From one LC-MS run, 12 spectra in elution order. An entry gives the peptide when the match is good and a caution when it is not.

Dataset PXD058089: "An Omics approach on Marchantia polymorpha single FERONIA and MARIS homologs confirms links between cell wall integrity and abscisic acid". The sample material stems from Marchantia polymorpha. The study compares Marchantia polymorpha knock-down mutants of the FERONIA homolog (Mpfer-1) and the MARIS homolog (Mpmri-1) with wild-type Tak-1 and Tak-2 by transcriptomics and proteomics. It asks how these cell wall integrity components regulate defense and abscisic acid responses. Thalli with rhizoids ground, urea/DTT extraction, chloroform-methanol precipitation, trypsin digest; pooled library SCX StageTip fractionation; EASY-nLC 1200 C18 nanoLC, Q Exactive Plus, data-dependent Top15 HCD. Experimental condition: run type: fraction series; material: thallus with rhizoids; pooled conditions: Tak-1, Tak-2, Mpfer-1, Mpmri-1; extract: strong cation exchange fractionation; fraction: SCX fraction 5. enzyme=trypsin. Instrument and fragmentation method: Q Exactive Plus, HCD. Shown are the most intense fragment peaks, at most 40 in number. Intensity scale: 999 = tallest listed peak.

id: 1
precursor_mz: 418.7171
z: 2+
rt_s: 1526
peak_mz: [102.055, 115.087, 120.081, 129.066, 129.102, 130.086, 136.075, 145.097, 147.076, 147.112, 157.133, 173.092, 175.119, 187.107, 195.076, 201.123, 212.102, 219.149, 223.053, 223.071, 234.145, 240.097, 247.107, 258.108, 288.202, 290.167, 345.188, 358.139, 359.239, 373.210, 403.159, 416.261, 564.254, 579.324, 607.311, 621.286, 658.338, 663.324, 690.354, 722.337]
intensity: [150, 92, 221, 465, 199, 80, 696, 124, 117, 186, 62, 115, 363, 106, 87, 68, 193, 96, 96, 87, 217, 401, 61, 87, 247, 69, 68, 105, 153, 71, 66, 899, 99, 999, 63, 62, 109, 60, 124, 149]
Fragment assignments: 102.055 = a1, 129.066 = internal-GA, 136.075 = Imm-Y, 175.119 = y1, 240.097 = b2-H2O, 258.108 = b2, 288.202 = y2, 290.167 = y5²⁺, 359.239 = y3, 403.159 = b3-H2O, 416.261 = y4, 579.324 = y5, 690.354 = y6-NH3
Interpretation: EQYGAIR
Posterior probability: 65%
Also possible: EQYGALR (35%)

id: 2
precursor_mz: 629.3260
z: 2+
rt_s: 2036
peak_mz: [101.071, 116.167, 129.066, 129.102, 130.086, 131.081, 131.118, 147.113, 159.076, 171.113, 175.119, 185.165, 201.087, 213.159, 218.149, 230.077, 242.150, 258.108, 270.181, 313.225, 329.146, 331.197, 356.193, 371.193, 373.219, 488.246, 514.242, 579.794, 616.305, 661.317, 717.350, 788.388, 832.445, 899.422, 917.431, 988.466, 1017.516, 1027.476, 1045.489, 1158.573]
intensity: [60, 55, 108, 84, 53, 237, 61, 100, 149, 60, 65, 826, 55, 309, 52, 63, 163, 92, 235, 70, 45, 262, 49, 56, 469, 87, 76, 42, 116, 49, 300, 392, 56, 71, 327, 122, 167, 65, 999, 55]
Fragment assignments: 101.071 = Imm-Q, 129.066 = internal-GA, 171.113 = internal-LG, 175.119 = y1, 185.165 = a2, 201.087 = internal-AE, 213.159 = b2, 242.150 = internal-LGA, 258.108 = internal-GAE, 270.181 = b3, 329.146 = internal-GAEA, 356.193 = y3-NH3, 371.193 = internal-LGAE, 373.219 = y3, 488.246 = y4, 514.242 = y10-H2O²⁺, 579.794 = y11²⁺, 616.305 = y5, 717.350 = y6, 788.388 = y7, 899.422 = y8-H2O, 917.431 = y8, 988.466 = y9, 1027.476 = y10-H2O, 1045.489 = y10, 1158.573 = y11
Interpretation: VLGAEATQDPTR
Posterior probability: 99%
Explained intensity: 78%; Order not shown by the fragments: P10-T11

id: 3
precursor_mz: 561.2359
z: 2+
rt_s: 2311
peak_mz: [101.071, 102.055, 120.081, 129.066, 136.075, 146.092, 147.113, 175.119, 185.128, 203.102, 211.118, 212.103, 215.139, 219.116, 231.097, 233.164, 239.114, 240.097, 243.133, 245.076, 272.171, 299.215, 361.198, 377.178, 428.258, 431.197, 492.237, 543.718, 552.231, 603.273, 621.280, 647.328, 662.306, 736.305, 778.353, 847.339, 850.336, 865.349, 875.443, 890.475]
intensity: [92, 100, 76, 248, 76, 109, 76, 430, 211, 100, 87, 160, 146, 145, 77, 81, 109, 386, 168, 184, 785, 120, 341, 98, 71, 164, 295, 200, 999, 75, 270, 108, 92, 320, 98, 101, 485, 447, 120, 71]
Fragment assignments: 101.071 = a1, 102.055 = Imm-E, 175.119 = y1, 239.114 = b2-H2O, 240.097 = b2-NH3, 245.076 = internal-ED, 361.198 = y2, 492.237 = y3, 552.231 = precursor-H2O²⁺, 603.273 = y4-H2O, 621.280 = y4, 736.305 = y5, 847.339 = y6-H2O, 865.349 = y6
Interpretation: QQEDEMWR
Posterior probability: 99%
Explained intensity: 50%; Order not shown by the fragments: none

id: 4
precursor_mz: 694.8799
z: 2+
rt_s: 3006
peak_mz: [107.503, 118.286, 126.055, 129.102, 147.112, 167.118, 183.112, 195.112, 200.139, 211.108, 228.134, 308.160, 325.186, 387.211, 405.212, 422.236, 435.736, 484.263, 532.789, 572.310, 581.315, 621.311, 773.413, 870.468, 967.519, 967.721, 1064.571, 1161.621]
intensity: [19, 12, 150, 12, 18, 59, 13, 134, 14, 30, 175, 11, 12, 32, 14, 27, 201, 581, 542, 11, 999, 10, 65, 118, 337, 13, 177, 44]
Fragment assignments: 129.102 = y1-H2O, 147.112 = y1, 167.118 = internal-PP-CO, 195.112 = internal-PP, 200.139 = a2, 211.108 = b2-NH3, 228.134 = b2, 308.160 = b3-NH3, 325.186 = b3, 387.211 = y9²⁺, 405.212 = b4-NH3, 422.236 = b4, 435.736 = y10²⁺, 484.263 = y11²⁺, 532.789 = y12²⁺, 581.315 = y13²⁺, 773.413 = y9, 870.468 = y10, 967.519 = y11, 1064.571 = y12, 1161.621 = y13
Interpretation: LNPPPPPSGGLGGTK
Posterior probability: 90%
Explained intensity: 94%; Order not shown by the fragments: L1-N2, P7-T14

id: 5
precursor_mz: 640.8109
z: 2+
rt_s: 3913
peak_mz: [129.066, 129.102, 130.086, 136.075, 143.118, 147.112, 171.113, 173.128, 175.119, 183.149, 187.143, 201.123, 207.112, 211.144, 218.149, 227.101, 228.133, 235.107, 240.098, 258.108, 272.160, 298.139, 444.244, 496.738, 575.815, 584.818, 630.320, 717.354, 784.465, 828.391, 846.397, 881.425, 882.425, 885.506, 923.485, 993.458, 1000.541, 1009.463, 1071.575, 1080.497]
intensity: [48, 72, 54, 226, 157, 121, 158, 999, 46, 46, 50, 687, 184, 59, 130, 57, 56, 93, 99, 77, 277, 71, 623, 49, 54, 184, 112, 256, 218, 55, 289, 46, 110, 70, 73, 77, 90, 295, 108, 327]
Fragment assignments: 129.102 = y1-H2O, 130.086 = y1-NH3, 136.075 = Imm-Y, 147.112 = y1, 173.128 = a2, 201.123 = b2, 207.112 = internal-AY-CO, 218.149 = y2, 227.101 = internal-PE, 235.107 = internal-AY, 272.160 = b3, 298.139 = internal-PEA, 444.244 = y4, 630.320 = y5, 717.354 = y6, 828.391 = y7-H2O, 846.397 = y7, 1009.463 = y8, 1080.497 = y9
Interpretation: SLAYESWPEAK
Posterior probability: 99%
Explained intensity: 72%; Order not shown by the fragments: S1-L2, P8-E9

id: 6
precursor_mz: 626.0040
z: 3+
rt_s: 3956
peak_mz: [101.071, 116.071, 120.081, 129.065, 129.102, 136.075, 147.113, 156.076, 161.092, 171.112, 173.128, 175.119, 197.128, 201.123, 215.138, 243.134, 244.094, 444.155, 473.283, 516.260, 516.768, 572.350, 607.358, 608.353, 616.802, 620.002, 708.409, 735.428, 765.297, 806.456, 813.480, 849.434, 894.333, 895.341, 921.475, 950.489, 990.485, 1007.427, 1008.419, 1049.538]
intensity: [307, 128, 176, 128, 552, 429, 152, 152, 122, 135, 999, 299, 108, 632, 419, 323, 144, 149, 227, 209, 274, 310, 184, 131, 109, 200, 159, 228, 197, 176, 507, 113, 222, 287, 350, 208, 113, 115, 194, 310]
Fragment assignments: 101.071 = a1, 129.102 = y1-H2O, 136.075 = Imm-Y, 147.113 = y1, 444.155 = b4-NH3, 620.002 = precursor-H2O³⁺, 708.409 = y14²⁺, 735.428 = y15-NH3²⁺, 813.480 = y9
Interpretation: QC[+57.0215]TAYPTLKPTVLAAGGK
Posterior probability: 60%

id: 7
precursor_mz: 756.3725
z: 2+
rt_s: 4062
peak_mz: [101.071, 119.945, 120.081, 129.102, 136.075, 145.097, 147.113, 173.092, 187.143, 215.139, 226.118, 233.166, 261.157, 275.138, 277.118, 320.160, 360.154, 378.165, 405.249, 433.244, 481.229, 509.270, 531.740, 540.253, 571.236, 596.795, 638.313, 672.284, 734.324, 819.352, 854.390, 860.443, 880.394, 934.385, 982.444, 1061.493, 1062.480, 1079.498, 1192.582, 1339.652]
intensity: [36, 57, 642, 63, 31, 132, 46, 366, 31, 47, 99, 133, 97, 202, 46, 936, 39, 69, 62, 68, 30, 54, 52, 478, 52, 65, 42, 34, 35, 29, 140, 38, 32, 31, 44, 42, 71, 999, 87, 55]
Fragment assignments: 101.071 = Imm-Q, 120.081 = Imm-F, 129.102 = y1-H2O, 145.097 = a2, 147.113 = y1, 173.092 = b2, 226.118 = internal-PQ, 261.157 = y2, 320.160 = b3, 360.154 = internal-ETF-H2O, 378.165 = internal-ETF, 405.249 = a4, 433.244 = b4, 509.270 = y4, 531.740 = y9-NH3²⁺, 540.253 = y9²⁺, 571.236 = internal-PQSEE, 596.795 = y10²⁺, 638.313 = y5, 672.284 = internal-PQSEET, 854.390 = y7, 982.444 = y8, 1061.493 = y9-H2O, 1062.480 = y9-NH3, 1079.498 = y9, 1192.582 = y10, 1339.652 = y11
Interpretation: TAFLPQSEETFNK
Posterior probability: 99%
Explained intensity: 87%; Order not shown by the fragments: T1-A2, S7-E8, T10-F11

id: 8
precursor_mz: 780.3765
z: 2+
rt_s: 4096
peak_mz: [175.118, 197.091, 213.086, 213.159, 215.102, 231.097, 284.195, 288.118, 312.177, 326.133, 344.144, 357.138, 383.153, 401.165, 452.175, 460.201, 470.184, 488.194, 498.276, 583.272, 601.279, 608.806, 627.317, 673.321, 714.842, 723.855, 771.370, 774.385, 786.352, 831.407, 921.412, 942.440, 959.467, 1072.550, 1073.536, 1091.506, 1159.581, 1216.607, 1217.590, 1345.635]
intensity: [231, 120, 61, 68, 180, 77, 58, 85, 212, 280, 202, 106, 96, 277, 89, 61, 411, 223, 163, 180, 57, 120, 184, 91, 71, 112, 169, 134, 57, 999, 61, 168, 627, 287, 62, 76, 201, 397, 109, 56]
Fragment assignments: 175.118 = y1, 197.091 = b2-H2O, 213.086 = internal-TE-H2O, 215.102 = b2, 231.097 = internal-TE, 288.118 = internal-TEG, 312.177 = y2, 326.133 = b3-H2O, 344.144 = b3, 383.153 = b4-H2O, 401.165 = b4, 460.201 = a5, 470.184 = b5-H2O, 488.194 = b5, 498.276 = y4, 583.272 = b6-H2O, 601.279 = b6, 608.806 = y11²⁺, 627.317 = y5, 673.321 = y12²⁺, 714.842 = y13-H2O²⁺, 723.855 = y13²⁺, 771.370 = precursor-H2O²⁺, 774.385 = y6, 786.352 = b8, 831.407 = y7, 942.440 = y8-NH3, 959.467 = y8, 1072.550 = y9, 1159.581 = y10, 1216.607 = y11, 1345.635 = y12
Interpretation: [+42.0106]-ATEGSLQGFESVHR
Posterior probability: 99%
Explained intensity: 91%; Order not shown by the fragments: S11-V12

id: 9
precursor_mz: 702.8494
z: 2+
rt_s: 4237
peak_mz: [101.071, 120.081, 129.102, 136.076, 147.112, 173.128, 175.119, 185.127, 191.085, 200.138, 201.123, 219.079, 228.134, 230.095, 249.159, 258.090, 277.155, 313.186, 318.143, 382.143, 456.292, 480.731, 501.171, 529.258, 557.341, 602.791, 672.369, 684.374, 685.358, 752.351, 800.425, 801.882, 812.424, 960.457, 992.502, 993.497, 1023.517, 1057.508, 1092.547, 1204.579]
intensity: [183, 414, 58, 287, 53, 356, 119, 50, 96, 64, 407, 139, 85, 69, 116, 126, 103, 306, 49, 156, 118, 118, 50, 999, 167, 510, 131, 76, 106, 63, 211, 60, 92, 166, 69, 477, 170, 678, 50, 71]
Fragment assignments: 101.071 = Imm-Q, 120.081 = Imm-F, 173.128 = a2, 175.119 = y1, 185.127 = internal-IA, 201.123 = b2, 230.095 = internal-PC[+57.0215]-CO, 258.090 = internal-PC[+57.0215], 456.292 = y4, 480.731 = y8²⁺, 529.258 = y9²⁺, 557.341 = y5, 602.791 = y10²⁺, 672.369 = y6, 800.425 = y7, 960.457 = y8, 1057.508 = y9, 1204.579 = y10
Interpretation: SIFPC[+57.0215]QDTPIAR
Posterior probability: 99%
Explained intensity: 64%; Order not shown by the fragments: S1-I2, P9-A11

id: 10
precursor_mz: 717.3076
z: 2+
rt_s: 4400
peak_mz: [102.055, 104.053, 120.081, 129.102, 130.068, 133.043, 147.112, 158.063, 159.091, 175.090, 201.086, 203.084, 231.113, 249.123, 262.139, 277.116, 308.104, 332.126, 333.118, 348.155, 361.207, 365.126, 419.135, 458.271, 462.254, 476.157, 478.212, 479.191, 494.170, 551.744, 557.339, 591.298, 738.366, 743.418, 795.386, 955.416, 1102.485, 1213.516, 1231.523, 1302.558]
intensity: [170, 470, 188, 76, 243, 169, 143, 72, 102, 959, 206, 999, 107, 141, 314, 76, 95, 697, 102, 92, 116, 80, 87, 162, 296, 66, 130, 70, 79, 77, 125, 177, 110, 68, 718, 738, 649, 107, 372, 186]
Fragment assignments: 102.055 = Imm-E, 104.053 = Imm-M, 120.081 = Imm-F, 129.102 = y1-H2O, 133.043 = Imm-C(cam), 147.112 = y1, 175.090 = a2, 201.086 = internal-AE, 203.084 = b2, 249.123 = internal-EF-CO, 262.139 = y2, 277.116 = internal-EF, 308.104 = internal-FC[+57.0215], 332.126 = b3, 348.155 = internal-AEF, 361.207 = y3, 365.126 = internal-FC[+57.0215]G, 462.254 = y4, 478.212 = y8²⁺, 479.191 = b4, 494.170 = internal-EFC[+57.0215]G, 551.744 = y9²⁺, 591.298 = y5, 738.366 = y6, 795.386 = y7, 955.416 = y8, 1102.485 = y9, 1213.516 = y10-H2O, 1231.523 = y10, 1302.558 = y11
Interpretation: MAEFC[+57.0215]GFETVDK
Posterior probability: 99%
Explained intensity: 88%; Order not shown by the fragments: none

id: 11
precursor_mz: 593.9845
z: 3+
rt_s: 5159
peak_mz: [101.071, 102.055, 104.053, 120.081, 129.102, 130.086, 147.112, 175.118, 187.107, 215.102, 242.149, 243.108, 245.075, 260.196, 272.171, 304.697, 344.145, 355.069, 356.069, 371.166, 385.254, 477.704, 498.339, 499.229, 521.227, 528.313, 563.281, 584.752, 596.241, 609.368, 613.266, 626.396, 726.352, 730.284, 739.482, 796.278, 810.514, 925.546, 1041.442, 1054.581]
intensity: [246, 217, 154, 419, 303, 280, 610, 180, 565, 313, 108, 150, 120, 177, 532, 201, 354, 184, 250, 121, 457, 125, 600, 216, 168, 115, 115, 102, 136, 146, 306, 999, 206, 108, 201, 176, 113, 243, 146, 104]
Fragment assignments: 101.071 = Imm-Q, 102.055 = Imm-E, 175.118 = y1, 242.149 = internal-IQ, 243.108 = b2, 245.075 = internal-ED, 272.171 = y2, 371.166 = b3, 385.254 = y3, 498.339 = y4, 499.229 = b4, 596.241 = b5-NH3, 609.368 = y5-NH3, 613.266 = b5, 626.396 = y5, 726.352 = b6, 739.482 = y6, 810.514 = y7, 925.546 = y8, 1054.581 = y9
Interpretation: NQQQNIEDAIQLLPR
Posterior probability: 99%
Explained intensity: 53%; Order not shown by the fragments: N1-Q2

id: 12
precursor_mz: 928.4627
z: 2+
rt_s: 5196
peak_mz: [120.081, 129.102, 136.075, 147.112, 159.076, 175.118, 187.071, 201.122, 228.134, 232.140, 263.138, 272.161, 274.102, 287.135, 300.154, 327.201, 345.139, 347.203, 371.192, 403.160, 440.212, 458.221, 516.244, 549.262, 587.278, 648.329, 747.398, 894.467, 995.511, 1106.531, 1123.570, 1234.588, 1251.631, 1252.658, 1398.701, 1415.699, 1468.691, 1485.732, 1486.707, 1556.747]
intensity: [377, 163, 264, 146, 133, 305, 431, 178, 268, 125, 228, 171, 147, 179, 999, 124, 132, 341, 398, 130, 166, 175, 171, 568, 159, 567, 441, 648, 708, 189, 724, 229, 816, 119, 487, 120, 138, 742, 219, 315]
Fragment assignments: 120.081 = Imm-F, 159.076 = a2, 175.118 = y1, 187.071 = b2, 272.161 = a3, 274.102 = internal-SDA, 300.154 = b3, 347.203 = y3, 371.192 = b4, 440.212 = b5-H2O, 458.221 = b5, 549.262 = y5, 587.278 = b6-H2O, 648.329 = y6, 747.398 = y7, 894.467 = y8, 995.511 = y9, 1123.570 = y10, 1251.631 = y11, 1398.701 = y12, 1468.691 = y13-NH3, 1485.732 = y13
Interpretation: DALASFQQTFVVSDATR
Posterior probability: 99%
Explained intensity: 75%; Order not shown by the fragments: D1-A2, S13-D14, A15-T16